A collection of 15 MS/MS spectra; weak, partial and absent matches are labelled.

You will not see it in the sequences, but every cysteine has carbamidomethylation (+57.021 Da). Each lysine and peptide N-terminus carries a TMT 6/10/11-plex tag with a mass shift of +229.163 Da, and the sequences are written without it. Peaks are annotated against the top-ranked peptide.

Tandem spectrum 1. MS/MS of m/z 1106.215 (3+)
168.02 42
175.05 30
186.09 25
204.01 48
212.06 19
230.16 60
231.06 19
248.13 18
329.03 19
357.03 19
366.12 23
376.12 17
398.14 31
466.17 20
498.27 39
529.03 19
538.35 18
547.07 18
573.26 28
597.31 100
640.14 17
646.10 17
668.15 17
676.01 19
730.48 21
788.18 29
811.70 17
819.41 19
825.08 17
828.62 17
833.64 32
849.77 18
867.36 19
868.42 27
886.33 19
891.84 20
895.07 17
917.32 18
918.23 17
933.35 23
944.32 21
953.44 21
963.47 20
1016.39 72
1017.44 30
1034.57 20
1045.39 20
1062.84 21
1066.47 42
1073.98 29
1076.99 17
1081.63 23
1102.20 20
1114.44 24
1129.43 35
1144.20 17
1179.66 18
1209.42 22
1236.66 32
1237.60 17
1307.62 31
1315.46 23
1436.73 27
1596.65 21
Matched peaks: [(175.05, "y1"), (498.27, "y4"), (597.31, "y5"), (953.44, "y8"), (1066.47, "y9"), (1179.66, "y10"), (1236.66, "y11"), (1307.62, "y12"), (1436.73, "y13"), (1596.65, "y14"), (867.36, "y15++"), (1045.39, "y19++"), (1102.20, "y20++"), (329.03, "b1"), (886.33, "b6"), (1114.44, "b8"), (398.14, "b2-H3PO4"), (1016.39, "b8-H3PO4"), (1129.43, "b9-H3PO4"), (1209.42, "b9-H2O"), (891.84, "b15-H3PO4++"), (1076.99, "b19-H3PO4++"), (1017.44, "b8-H3PO4 iso1"), (1237.60, "y11 iso1")]
Call: VS(+79.97)SSSELDLPSGDHCEAGLLQLDVPLLR (prob. 0.60) or VSS(+79.97)SSELDLPSGDHCEAGLLQLDVPLLR (prob. 0.20) or VSSS(+79.97)SELDLPSGDHCEAGLLQLDVPLLR (prob. 0.15) or VSSSS(+79.97)ELDLPSGDHCEAGLLQLDVPLLR (prob. 0.05)
Positional isomers that this scan does not fully resolve.
Protein: Unconventional myosin-XVIIIa (MYO18A, Q92614) | Observed mass: 3315.623 Da

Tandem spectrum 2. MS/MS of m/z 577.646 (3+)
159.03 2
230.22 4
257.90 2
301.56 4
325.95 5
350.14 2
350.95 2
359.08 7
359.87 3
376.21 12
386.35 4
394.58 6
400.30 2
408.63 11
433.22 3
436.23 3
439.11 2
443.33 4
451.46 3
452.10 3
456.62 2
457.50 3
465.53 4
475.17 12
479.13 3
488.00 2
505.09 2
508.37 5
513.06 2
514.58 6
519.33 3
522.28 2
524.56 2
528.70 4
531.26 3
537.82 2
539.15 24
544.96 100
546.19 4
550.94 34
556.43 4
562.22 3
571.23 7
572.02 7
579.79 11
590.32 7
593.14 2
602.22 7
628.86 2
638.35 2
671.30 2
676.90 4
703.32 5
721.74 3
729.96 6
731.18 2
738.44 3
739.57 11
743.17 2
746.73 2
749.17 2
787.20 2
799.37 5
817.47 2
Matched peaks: [(376.21, "y1"), (475.17, "y2"), (590.32, "y3"), (703.32, "y4"), (817.47, "y5"), (522.28, "b7-H3PO4++"), (579.79, "b8-H3PO4++"), (408.63, "b5-H3PO4++ or b4++"), (544.96, "precursor-H3PO4+++")]
Call: DRFS(+79.97)VNLDVK (prob. 0.99)
Protein: Alpha-crystallin B chain (CRYAB, P02511) | Observed mass: 1729.916 Da | Order taken from the database: D1-V5

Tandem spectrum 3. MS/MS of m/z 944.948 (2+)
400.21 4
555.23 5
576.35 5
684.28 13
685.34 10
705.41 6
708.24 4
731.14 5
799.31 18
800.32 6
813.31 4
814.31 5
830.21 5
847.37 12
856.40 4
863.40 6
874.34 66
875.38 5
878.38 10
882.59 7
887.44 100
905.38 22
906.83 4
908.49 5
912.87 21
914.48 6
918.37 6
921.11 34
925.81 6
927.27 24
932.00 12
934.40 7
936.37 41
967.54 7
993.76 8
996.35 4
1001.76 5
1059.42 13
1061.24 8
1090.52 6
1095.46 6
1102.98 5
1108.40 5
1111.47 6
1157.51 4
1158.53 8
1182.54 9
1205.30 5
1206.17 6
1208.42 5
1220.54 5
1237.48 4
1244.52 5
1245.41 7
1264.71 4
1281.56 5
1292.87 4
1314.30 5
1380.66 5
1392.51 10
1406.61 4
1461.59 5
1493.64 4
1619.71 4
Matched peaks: no assignments
Call: unassigned
Observed mass: 1887.881 Da

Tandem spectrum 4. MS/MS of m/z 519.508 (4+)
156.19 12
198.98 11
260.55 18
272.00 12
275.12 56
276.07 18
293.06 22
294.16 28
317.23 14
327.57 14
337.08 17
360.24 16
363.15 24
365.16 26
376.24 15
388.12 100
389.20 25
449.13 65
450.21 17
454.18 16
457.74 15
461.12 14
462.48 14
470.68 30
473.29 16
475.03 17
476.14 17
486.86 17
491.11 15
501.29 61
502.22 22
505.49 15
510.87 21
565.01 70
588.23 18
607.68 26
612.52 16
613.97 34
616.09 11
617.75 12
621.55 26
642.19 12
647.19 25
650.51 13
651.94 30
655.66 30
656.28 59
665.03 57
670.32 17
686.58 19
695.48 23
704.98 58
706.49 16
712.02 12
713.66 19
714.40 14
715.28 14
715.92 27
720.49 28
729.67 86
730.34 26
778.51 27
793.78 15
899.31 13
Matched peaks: [(156.19, "y1"), (293.06, "y2"), (449.13, "y4"), (317.23, "b1"), (388.12, "b2"), (501.29, "b3"), (588.23, "b4"), (613.97, "b9++"), (670.32, "b10++"), (778.51, "b12++"), (275.12, "y2-H2O"), (695.48, "y13-H3PO4++"), (565.01, "b9-H3PO4++"), (621.55, "b10-H3PO4++"), (665.03, "b11-H3PO4++"), (704.98, "b11-H2O++"), (729.67, "b12-H3PO4++"), (360.24, "a2"), (473.29, "a3"), (389.20, "b2 iso1"), (450.21, "y4 iso1"), (502.22, "b3 iso1")]
Call: SALSS(+79.97)SLRDLSEAGVHH (prob. 0.50) or SALSSS(+79.97)LRDLSEAGVHH (prob. 0.40) or SALS(+79.97)SSLRDLSEAGVHH (prob. 0.10)
Positional isomers that this scan does not fully resolve.
Observed mass: 2074.003 Da

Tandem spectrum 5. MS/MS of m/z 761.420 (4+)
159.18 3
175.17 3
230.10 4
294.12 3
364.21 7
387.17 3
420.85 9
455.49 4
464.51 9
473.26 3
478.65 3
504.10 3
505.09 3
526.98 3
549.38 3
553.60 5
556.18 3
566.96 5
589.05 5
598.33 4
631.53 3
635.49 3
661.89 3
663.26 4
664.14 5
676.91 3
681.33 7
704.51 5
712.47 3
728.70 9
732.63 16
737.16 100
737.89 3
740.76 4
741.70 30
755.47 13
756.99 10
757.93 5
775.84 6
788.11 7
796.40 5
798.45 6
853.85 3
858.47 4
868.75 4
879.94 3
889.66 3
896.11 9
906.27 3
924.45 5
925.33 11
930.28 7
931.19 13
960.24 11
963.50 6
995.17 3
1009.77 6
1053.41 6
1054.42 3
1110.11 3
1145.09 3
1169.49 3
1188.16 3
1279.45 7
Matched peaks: [(175.17, "y1"), (681.33, "y6"), (796.40, "y7"), (925.33, "y8"), (1279.45, "y11"), (896.11, "y14++"), (960.24, "y16++"), (931.19, "b12++"), (995.17, "b13++"), (663.26, "y6-H2O"), (364.21, "b3-H3PO4++"), (420.85, "b4-H3PO4++"), (464.51, "b5-H3PO4++"), (549.38, "b7-H3PO4++"), (755.47, "b16-H3PO4+++"), (737.16, "precursor-H3PO4++++"), (756.99, "precursor-H2O++++")]
Call: KAS(+79.97)LSVAGPGKPQEEDQPLPAR (prob. 0.80) or KASLS(+79.97)VAGPGKPQEEDQPLPAR (prob. 0.20)
Positional isomers that this scan does not fully resolve.
Protein: Serine/threonine-protein kinase Nek4 (NEK4, P51957) | Observed mass: 3041.651 Da

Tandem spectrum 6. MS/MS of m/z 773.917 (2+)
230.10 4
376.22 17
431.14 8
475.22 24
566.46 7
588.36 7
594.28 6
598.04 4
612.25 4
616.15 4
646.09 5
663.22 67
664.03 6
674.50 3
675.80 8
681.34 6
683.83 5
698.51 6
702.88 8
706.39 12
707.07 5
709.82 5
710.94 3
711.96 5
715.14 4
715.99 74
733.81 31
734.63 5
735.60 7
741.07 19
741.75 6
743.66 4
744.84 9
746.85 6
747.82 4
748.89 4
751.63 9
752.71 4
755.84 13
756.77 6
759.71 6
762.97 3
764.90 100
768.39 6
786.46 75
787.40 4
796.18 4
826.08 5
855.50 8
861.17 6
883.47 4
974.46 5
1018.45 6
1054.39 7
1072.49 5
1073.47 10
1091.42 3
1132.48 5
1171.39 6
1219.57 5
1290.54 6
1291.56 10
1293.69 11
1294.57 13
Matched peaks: [(376.22, "y1"), (475.22, "y2"), (588.36, "y3"), (786.46, "y5"), (431.14, "b2"), (594.28, "b3"), (1072.49, "b7"), (1171.39, "b8"), (768.39, "y5-H2O"), (855.50, "y6-H3PO4"), (1018.45, "y7-H3PO4"), (1132.48, "y8-H3PO4"), (663.22, "b4-H3PO4"), (974.46, "b7-H3PO4"), (1054.39, "b7-H2O"), (1073.47, "b8-H3PO4"), (764.90, "precursor-H2O++"), (664.03, "b4-H3PO4 iso1"), (787.40, "y5 iso1")]
Call: SNYS(+79.97)PTIVK (prob. 0.95)
Protein: Beta-ureidopropionase (UPB1, Q9UBR1) | Observed mass: 1545.819 Da | Order taken from the database: S1-N2, P5-T6

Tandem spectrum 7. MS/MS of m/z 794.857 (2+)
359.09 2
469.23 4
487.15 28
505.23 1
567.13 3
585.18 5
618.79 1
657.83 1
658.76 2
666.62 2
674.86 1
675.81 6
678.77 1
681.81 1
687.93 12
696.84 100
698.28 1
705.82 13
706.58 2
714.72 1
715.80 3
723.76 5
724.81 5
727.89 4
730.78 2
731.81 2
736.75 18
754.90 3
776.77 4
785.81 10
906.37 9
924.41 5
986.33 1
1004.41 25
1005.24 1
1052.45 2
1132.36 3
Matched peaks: no assignments
Call: none found
Observed mass: 1587.699 Da

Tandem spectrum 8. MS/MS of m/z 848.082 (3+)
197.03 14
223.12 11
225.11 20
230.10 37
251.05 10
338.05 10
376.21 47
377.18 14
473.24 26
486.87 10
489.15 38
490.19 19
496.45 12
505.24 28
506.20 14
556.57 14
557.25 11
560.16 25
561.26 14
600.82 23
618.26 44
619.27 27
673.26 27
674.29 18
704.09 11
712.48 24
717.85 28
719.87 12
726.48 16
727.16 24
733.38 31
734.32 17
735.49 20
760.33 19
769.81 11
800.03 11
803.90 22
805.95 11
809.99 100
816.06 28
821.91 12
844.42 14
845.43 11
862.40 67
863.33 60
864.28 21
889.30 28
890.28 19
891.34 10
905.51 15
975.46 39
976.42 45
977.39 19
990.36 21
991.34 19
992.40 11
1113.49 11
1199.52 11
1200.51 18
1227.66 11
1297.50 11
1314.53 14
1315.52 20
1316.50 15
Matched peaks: [(376.21, "y1"), (505.24, "y2"), (618.26, "y3"), (733.38, "y4"), (862.40, "y5"), (975.46, "y6"), (1199.52, "y8"), (489.15, "b3"), (560.16, "b4"), (673.26, "b5"), (760.33, "b6"), (889.30, "b7"), (990.36, "b8"), (905.51, "b15++"), (844.42, "y5-H2O"), (735.49, "b13-H3PO4++"), (377.18, "y1 iso1"), (734.32, "y4 iso1"), (890.28, "b7 iso1")]
Call: GSDALSETS(+79.97)SVSHIEDLEK (prob. 0.40) or GSDALSETSS(+79.97)VSHIEDLEK (prob. 0.40) or GSDALSETSSVS(+79.97)HIEDLEK (prob. 0.05) or GSDALSET(+79.97)SSVSHIEDLEK (prob. 0.05)
Positional isomers that this scan does not fully resolve.
Protein: Pyridoxal-dependent decarboxylase domain-containing protein 1 (PDXDC1, Q6P996) | Observed mass: 2541.224 Da

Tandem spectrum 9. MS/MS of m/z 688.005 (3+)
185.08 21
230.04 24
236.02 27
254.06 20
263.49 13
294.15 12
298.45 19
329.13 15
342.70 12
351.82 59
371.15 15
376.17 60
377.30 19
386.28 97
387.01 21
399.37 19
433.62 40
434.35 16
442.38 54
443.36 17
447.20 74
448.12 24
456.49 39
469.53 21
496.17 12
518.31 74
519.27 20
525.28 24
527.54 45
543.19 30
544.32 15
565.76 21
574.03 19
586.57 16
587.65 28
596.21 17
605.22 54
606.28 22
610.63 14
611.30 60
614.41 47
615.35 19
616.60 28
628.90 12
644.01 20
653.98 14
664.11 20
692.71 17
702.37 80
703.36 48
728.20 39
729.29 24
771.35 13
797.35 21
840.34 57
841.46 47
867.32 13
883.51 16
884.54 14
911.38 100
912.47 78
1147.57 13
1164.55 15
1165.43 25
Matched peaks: [(376.17, "y1"), (447.20, "y2"), (518.31, "y3"), (605.22, "y4"), (702.37, "y5"), (351.82, "y5++"), (527.54, "y8++"), (329.13, "b1"), (442.38, "b2"), (543.19, "b3"), (614.41, "b4"), (728.20, "b5"), (771.35, "y6-H3PO4"), (386.28, "y6-H3PO4++"), (525.28, "b3-H2O"), (596.21, "b4-H2O"), (797.35, "b6-H3PO4"), (911.38, "b7-H3PO4"), (456.49, "b7-H3PO4++"), (496.17, "b7-H2O++"), (867.32, "y14++ or a6"), (377.30, "y1 iso1"), (443.36, "b2 iso1"), (448.12, "y2 iso1"), (519.27, "y3 iso1"), (606.28, "y4 iso1"), (615.35, "b4 iso1"), (703.36, "y5 iso1")]
Call: VLTANS(+79.97)NPSS(+79.97)PSAAK (prob. 0.85) or VLTANS(+79.97)NPS(+79.97)SPSAAK (prob. 0.05)
Positional isomers that this scan does not fully resolve.
Protein: MRG/MORF4L-binding protein (MRGBP, Q9NV56) | Observed mass: 2060.993 Da | Order taken from the database: S6-N7, P8-S10

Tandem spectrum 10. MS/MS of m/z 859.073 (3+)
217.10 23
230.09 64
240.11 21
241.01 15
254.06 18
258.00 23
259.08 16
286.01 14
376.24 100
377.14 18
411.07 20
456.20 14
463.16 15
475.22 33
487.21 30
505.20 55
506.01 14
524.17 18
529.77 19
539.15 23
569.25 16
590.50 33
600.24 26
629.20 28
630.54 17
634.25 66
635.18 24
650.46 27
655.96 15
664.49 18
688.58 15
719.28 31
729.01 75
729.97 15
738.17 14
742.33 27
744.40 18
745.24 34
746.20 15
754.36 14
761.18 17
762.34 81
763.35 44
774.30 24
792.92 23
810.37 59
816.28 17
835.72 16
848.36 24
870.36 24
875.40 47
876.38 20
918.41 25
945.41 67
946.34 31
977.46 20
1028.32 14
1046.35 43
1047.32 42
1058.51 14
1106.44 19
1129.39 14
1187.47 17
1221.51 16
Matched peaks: [(376.24, "y1"), (505.20, "y2"), (634.25, "y3"), (762.34, "y4"), (875.40, "y5"), (487.21, "b2"), (600.24, "b3"), (945.41, "b6"), (1046.35, "b7"), (1028.32, "b7-H2O"), (816.28, "b5 or y11++"), (377.14, "y1 iso1"), (506.01, "y2 iso1"), (635.18, "y3 iso1"), (763.35, "y4 iso1"), (876.38, "y5 iso1"), (946.34, "b6 iso1")]
Call: QEIESETTS(+79.97)EEQIQEEK (prob. 0.75) or QEIESETT(+79.97)SEEQIQEEK (prob. 0.15)
Positional isomers that this scan does not fully resolve.
Protein: Versican core protein (VCAN, P13611) | Observed mass: 2574.197 Da

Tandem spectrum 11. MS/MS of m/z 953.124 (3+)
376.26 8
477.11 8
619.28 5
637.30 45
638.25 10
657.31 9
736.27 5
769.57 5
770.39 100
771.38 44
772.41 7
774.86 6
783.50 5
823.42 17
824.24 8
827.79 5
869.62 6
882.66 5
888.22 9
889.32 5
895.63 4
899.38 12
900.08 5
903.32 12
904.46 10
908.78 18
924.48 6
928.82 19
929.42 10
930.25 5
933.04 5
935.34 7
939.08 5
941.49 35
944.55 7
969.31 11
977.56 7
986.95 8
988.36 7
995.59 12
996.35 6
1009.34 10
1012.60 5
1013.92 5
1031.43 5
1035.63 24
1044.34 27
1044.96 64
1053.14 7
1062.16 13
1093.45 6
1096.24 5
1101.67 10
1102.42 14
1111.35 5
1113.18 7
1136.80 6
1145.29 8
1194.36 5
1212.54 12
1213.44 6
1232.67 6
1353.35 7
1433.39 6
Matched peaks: [(376.26, "y1"), (637.30, "y3"), (736.27, "y4"), (823.42, "y5"), (783.50, "y12++"), (1044.34, "y16++"), (657.31, "b4"), (770.39, "b5"), (619.28, "y3-H2O"), (977.56, "y7-H2O"), (986.95, "y15-H2O++"), (1035.63, "y16-H2O++"), (1093.45, "b8-H2O"), (969.31, "b16-H3PO4++"), (1012.60, "b17-H3PO4++"), (1062.16, "b18-H3PO4++"), (1232.67, "b20-H2O++"), (995.59, "y7 or y16-H3PO4++"), (1102.42, "b18-H2O++ or b18-NH3++"), (638.25, "y3 iso1"), (771.38, "b5 iso1"), (824.24, "y5 iso1")]
Call: DQIAIPEDT(+79.97)PENTETASVCTK (prob. 0.65) or DQIAIPEDTPENT(+79.97)ETASVCTK (prob. 0.15) or DQIAIPEDTPENTETAS(+79.97)VCTK (prob. 0.10) or DQIAIPEDTPENTET(+79.97)ASVCTK (prob. 0.05)
Positional isomers that this scan does not fully resolve.
Protein: Solute carrier family 23 member 1 (SLC23A1, Q9UHI7) | Observed mass: 2856.350 Da

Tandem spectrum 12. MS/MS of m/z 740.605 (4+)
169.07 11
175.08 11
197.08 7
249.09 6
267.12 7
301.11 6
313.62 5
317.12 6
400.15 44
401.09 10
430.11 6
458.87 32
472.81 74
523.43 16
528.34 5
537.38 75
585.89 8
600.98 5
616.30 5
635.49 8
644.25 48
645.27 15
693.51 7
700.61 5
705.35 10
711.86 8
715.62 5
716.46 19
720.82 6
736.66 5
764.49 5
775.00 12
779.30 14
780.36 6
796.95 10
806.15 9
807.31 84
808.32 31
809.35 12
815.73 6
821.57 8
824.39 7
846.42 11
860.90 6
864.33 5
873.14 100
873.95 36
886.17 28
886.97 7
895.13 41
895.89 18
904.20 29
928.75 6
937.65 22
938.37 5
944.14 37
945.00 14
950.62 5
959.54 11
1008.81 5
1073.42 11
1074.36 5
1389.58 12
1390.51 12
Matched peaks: [(175.08, "y1"), (400.15, "y3"), (779.30, "y6"), (764.49, "y12++"), (944.14, "y15++"), (815.73, "y19+++"), (317.12, "b1"), (644.25, "b4"), (807.31, "b5"), (472.81, "b6++"), (1073.42, "b7"), (537.38, "b7++"), (585.89, "b8++"), (635.49, "b9++"), (796.95, "y13-H3PO4++"), (959.54, "y16-H3PO4++"), (821.57, "b19-H3PO4+++"), (616.30, "a4"), (895.13, "y15-H3PO4++ or y14++"), (716.46, "precursor-H3PO4++++"), (401.09, "y3 iso1"), (645.27, "b4 iso1"), (780.36, "y6 iso1"), (808.32, "b5 iso1"), (1074.36, "b7 iso1")]
Call: SPTEYHEPVYANPFYRPTT(+79.97)PQR (prob. 0.85) or SPTEYHEPVYANPFYRPT(+79.97)TPQR (prob. 0.10)
Positional isomers that this scan does not fully resolve.
Protein: Palmdelphin (PALMD, Q9NP74) | Observed mass: 2958.391 Da | Order taken from the database: P2-T3, A11-R16, P17-T19, P20-Q21

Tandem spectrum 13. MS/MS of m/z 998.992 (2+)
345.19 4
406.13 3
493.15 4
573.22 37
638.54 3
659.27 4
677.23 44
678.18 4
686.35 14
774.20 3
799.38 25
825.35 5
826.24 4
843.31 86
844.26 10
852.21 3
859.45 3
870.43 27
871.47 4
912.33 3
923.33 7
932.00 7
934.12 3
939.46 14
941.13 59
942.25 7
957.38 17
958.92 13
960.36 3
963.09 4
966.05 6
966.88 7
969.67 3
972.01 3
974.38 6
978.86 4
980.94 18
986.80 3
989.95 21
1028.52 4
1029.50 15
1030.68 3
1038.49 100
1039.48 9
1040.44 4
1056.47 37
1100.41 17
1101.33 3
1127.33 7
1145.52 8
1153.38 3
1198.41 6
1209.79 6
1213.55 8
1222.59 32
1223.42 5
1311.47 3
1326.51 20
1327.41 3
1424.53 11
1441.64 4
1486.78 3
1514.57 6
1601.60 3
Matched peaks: [(406.13, "y4"), (493.15, "y5"), (677.23, "y7"), (844.26, "y8"), (941.13, "y9"), (1127.33, "y11"), (1198.41, "y12"), (1311.47, "y13"), (1424.53, "y14"), (345.19, "b1"), (573.22, "b3"), (686.35, "b4"), (799.38, "b5"), (870.43, "b6"), (957.38, "b7"), (1056.47, "b8"), (659.27, "y7-H2O"), (843.31, "y9-H3PO4"), (923.33, "y9-H2O"), (1029.50, "y11-H3PO4"), (1100.41, "y12-H3PO4"), (1213.55, "y13-H3PO4"), (1326.51, "y14-H3PO4"), (1441.64, "y15-H3PO4"), (939.46, "b7-H2O"), (1038.49, "b8-H2O"), (1222.59, "b10-H3PO4"), (1486.78, "b12-H2O"), (1028.52, "a8"), (989.95, "precursor-H2O++"), (678.18, "y7 iso1"), (871.47, "b6 iso1"), (1030.68, "y11-H3PO4 iso1"), (1039.48, "b8-H2O iso1"), (1101.33, "y12-H3PO4 iso1"), (1223.42, "b10-H3PO4 iso1"), (1327.41, "y14-H3PO4 iso1")]
Call: DLDLLASVPS(+79.97)PSSSGSR (prob. 0.98)
Protein: Stromal membrane-associated protein 2 (SMAP2, Q8WU79) | Observed mass: 1995.969 Da | Order taken from the database: L2-D3, P11-S12, S14-R17

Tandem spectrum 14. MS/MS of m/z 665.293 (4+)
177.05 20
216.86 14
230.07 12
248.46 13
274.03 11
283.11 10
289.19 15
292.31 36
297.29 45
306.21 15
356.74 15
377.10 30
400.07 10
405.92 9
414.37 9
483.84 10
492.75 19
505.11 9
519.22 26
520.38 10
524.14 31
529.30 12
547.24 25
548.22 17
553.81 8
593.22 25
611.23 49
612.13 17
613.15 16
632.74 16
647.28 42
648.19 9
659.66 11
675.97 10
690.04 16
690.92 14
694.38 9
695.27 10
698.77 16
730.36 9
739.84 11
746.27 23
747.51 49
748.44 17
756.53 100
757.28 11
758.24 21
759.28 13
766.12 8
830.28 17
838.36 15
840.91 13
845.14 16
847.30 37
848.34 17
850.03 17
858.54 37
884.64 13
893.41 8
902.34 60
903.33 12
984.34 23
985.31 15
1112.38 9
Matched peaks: [(289.19, "y2"), (519.22, "y4"), (647.28, "y5"), (746.27, "y6"), (847.30, "y7"), (984.34, "y8"), (1112.38, "y9"), (747.51, "y12++"), (377.10, "b1"), (524.14, "b2"), (611.23, "b3"), (758.24, "b4"), (902.34, "b6"), (400.07, "y3-H2O"), (698.77, "y12-H3PO4++"), (756.53, "y13-H3PO4++"), (858.54, "y15-H3PO4++"), (593.22, "b3-H2O"), (830.28, "y7-NH3 or y14-H3PO4++"), (520.38, "y4 iso1"), (612.13, "b3 iso1"), (648.19, "y5 iso1"), (848.34, "y7 iso1"), (903.33, "b6 iso1"), (985.31, "y8 iso1")]
Call: M(+15.99)FSFSGFDS(+79.97)TNQHTVQTENR (prob. 0.60) or M(+15.99)FSFSGFDST(+79.97)NQHTVQTENR (prob. 0.35)
Positional isomers that this scan does not fully resolve.
Protein: DnaJ homolog subfamily B member 9 (DNAJB9, Q9UBS3) | Observed mass: 2657.143 Da

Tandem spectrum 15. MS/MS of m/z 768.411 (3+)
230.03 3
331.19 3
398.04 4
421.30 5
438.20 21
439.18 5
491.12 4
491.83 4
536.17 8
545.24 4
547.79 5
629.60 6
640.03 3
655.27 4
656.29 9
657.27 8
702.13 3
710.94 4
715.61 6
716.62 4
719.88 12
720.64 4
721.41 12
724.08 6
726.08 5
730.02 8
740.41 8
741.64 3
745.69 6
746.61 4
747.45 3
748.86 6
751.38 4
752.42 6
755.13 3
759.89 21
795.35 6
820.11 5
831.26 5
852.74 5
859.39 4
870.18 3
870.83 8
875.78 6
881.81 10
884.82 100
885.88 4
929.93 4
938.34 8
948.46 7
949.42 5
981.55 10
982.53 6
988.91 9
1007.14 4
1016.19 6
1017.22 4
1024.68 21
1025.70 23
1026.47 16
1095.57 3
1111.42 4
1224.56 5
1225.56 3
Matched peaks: [(536.17, "y4"), (331.19, "b1"), (545.24, "b3"), (948.46, "b8"), (1224.56, "b10"), (884.82, "b12++"), (438.20, "y4-H3PO4"), (629.60, "y8-H3PO4++"), (870.83, "y13-H2O++"), (881.81, "y14-H3PO4++"), (1016.19, "b15-H3PO4++"), (981.55, "y6-H3PO4 or b14++"), (949.42, "b8 iso1"), (1225.56, "b10 iso1")]
Call: TLTTGSSAYLWKPPS(+79.97)R (prob. 0.99)
Protein: FYVE and coiled-coil domain-containing protein 1 (FYCO1, Q9BQS8) | Observed mass: 2302.211 Da | Order taken from the database: L2-T3, T4-A8, Y9-L10, W11-K12, P13-R16

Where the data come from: Origin (species): Homo sapiens. Which instrument? Orbitrap Fusion. Expect fragment mass errors of up to 0.5 m/z.